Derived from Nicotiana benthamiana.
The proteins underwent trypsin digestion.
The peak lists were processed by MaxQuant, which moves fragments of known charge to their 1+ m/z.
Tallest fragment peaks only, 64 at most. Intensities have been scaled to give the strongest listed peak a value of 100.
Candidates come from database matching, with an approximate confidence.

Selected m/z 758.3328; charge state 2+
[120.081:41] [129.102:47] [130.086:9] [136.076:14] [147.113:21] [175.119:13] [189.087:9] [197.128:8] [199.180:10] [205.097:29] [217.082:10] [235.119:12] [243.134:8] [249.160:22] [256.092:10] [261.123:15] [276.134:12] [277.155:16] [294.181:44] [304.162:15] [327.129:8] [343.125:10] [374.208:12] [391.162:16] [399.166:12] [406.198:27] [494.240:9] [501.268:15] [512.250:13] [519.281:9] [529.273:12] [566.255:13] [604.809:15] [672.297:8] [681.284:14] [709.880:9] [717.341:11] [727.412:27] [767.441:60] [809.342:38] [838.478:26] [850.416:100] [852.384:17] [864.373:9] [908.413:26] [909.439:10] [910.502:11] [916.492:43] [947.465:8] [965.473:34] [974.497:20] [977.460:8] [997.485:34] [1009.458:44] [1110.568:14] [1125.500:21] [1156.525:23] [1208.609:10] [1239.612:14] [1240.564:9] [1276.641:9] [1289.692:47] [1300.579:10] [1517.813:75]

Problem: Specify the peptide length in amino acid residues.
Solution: 13 residues.

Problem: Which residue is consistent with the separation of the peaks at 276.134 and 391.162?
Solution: Gap 115.028: aspartate (D), residue mass 115.027.

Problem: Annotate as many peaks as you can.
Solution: 120.081 immonium F | 129.102 y1-H2O | 130.086 y1-NH3 | 147.113 y1 | 205.097 b2 | 276.134 b3 | 277.155 y2-NH3 | 294.181 y2 | 391.162 b4 | 494.240 y3-H2O | 512.250 y3 | 947.465 y8-H2O | 965.473 y8 | 1125.500 y9

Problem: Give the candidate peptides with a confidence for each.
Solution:
1) FGADC(+57.02)GPEAVW(+31.99)FK [fairly confident, 90%]